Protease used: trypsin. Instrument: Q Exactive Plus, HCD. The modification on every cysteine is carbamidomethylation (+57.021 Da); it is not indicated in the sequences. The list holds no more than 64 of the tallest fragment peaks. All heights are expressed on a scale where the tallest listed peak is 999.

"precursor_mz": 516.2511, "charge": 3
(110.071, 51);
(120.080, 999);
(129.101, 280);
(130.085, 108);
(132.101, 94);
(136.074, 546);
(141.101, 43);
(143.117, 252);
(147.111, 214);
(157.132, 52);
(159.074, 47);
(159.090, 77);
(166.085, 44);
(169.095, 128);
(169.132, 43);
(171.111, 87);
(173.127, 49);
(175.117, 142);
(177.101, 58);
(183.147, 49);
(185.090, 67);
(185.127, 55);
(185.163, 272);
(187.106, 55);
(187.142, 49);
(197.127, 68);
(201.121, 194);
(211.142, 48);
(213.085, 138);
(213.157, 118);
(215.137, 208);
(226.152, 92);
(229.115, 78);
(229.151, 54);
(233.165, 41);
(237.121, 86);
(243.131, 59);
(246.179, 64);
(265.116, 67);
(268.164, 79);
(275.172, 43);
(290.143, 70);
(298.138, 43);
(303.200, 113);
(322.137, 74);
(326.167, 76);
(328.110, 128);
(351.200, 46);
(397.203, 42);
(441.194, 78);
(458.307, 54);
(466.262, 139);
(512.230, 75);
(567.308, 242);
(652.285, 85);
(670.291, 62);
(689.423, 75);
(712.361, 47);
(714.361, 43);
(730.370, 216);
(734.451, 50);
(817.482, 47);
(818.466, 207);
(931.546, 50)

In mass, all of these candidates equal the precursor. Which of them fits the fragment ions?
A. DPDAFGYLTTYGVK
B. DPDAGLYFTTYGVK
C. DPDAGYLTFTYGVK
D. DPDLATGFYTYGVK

Choose D, DPDLATGFYTYGVK. Ion matches (b and y): 7 for A, 7 for B, 7 for C and 10 for D.

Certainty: very strong
Fragment ions: imm(F) = 120.080; imm(Y) = 136.074; y1-H2O+ = 129.101; y5+ = 567.308; y6+ = 730.370; y1+ = 147.111; int(DL-CO) = 201.121; y4+ = 466.262; b2+ = 213.085; b3+ = 328.110; y3+ = 303.200; y1-NH3+ = 130.085; int(YT-CO) = 237.121; b7-H2O+ = 652.285; int(DL) = 229.115; b4+ = 441.194; int(PDL) = 326.167; b5+ = 512.230; int(TYG) = 322.137; int(YT) = 265.116; a2+ = 185.090; y2+ = 246.179; int(LA) = 185.127; y2-NH3+ = 229.151; int(LA-CO) = 157.132; int(TG) = 159.074; y6-H2O+ = 712.361; int(PDLA) = 397.203